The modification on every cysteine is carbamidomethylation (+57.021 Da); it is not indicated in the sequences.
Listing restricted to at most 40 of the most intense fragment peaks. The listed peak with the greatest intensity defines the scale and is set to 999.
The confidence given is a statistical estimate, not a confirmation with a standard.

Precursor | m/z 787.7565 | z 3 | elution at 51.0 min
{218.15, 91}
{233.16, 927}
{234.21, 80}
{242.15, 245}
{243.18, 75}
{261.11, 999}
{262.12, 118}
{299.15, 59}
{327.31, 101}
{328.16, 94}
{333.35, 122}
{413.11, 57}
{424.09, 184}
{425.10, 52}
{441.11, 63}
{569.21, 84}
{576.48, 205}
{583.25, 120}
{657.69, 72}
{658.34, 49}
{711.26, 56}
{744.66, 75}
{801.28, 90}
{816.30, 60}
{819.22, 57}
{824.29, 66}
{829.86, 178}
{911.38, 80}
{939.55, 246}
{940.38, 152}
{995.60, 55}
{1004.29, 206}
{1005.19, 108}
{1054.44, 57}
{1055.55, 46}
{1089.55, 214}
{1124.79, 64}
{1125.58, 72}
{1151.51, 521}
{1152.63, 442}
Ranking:
#1 IAGLEGYGLSISERVPLQMEAK: 50%
#2 IAGLEGYGLSISERVPIQMEAK: 50%
Fragment ions for the first candidate:
{218.15, 91} "y2+"
{233.16, 927} "unassigned"
{234.21, 80} "unassigned"
{242.15, 245} "b3+"
{243.18, 75} "unassigned"
{261.11, 999} "unassigned"
{262.12, 118} "unassigned"
{299.15, 59} "unassigned"
{327.31, 101} "a4+"
{328.16, 94} "unassigned"
{333.35, 122} "unassigned"
{413.11, 57} "unassigned"
{424.09, 184} "unassigned"
{425.10, 52} "unassigned"
{441.11, 63} "unassigned"
{569.21, 84} "unassigned"
{576.48, 205} "unassigned"
{583.25, 120} "unassigned"
{657.69, 72} "unassigned"
{658.34, 49} "unassigned"
{711.26, 56} "unassigned"
{744.66, 75} "unassigned"
{801.28, 90} "y14++"
{816.30, 60} "y7+"
{819.22, 57} "unassigned"
{824.29, 66} "unassigned"
{829.86, 178} "y15++"
{911.38, 80} "y16++"
{939.55, 246} "y17++"
{940.38, 152} "unassigned"
{995.60, 55} "unassigned"
{1004.29, 206} "y18++"
{1005.19, 108} "unassigned"
{1054.44, 57} "y9-NH3+"
{1055.55, 46} "y9-NH3+ 13C"
{1089.55, 214} "y20++"
{1124.79, 64} "y21++"
{1125.58, 72} "unassigned"
{1151.51, 521} "unassigned"
{1152.63, 442} "unassigned"

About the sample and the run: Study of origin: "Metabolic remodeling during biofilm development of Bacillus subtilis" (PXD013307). Taxonomy: Bacillus subtilis subsp. subtilis NCIB 3610 = ATCC 6051 = DSM 10. Peptides were generated by digestion with trypsin. Fragmented by HCD. MS2 resolution: low (0.5 m/z tolerance).